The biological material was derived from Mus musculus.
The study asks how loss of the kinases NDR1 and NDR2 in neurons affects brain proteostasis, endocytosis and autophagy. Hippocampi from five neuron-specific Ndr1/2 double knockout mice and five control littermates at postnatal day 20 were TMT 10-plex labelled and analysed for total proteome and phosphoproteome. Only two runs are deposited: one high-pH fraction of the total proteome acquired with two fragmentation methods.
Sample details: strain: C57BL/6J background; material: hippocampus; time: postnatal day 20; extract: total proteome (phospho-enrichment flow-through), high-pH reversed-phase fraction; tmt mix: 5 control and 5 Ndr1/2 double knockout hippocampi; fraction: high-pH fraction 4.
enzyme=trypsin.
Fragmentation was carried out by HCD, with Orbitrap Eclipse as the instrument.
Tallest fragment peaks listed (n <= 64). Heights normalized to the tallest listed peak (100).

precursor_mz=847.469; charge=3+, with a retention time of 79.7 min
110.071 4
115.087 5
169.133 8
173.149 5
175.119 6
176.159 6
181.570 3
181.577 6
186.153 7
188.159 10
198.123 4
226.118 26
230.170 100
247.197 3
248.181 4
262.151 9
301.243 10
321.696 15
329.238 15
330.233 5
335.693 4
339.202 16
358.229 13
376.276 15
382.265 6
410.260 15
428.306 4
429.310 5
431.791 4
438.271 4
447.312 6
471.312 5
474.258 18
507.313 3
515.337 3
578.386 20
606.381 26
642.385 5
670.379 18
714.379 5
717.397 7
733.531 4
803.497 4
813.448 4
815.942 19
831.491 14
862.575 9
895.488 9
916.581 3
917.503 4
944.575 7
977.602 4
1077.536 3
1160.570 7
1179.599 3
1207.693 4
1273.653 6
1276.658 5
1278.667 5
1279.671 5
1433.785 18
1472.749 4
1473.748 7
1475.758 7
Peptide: [+229.1629]-PM[+15.9949]PVPQLVPETEDEK[+229.1629]K[+229.1629]
Confidence: probable
Modified residues: a TMT 6/10/11-plex tag on the N-terminus, oxidation on M2, a TMT 6/10/11-plex tag on K15 and a TMT 6/10/11-plex tag on K16 | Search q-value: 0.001 | Measured neutral mass: 2539.385 Da | Residues the ladder does not order: P1-M2, P3-V4, P5-Q6, L7-V8, P9-E10, T11-E12
Peak annotations:
110.071 4 none
115.087 5 none
169.133 8 none
173.149 5 none
175.119 6 none
176.159 6 none
181.570 3 none
181.577 6 none
186.153 7 none
188.159 10 none
198.123 4 none
226.118 26 none
230.170 100 tag ion
247.197 3 none
248.181 4 none
262.151 9 none
301.243 10 none
321.696 15 none
329.238 15 none
330.233 5 none
335.693 4 none
339.202 16 none
358.229 13 none
376.276 15 y1
382.265 6 none
410.260 15 b2-CH4SO
428.306 4 none
429.310 5 none
431.791 4 y3++
438.271 4 none
447.312 6 none
471.312 5 none
474.258 18 b2
507.313 3 b3-CH4SO
515.337 3 none
578.386 20 none
606.381 26 b4-CH4SO
642.385 5 a4
670.379 18 b4
714.379 5 none
717.397 7 y8++
733.531 4 y2
803.497 4 none
813.448 4 none
815.942 19 none
831.491 14 b6-CH4SO
862.575 9 y3
895.488 9 b6
916.581 3 none
917.503 4 none
944.575 7 b7-CH4SO
977.602 4 y4
1077.536 3 none
1160.570 7 none
1179.599 3 none
1207.693 4 y6
1273.653 6 none
1276.658 5 none
1278.667 5 none
1279.671 5 none
1433.785 18 y8
1472.749 4 none
1473.748 7 none
1475.758 7 none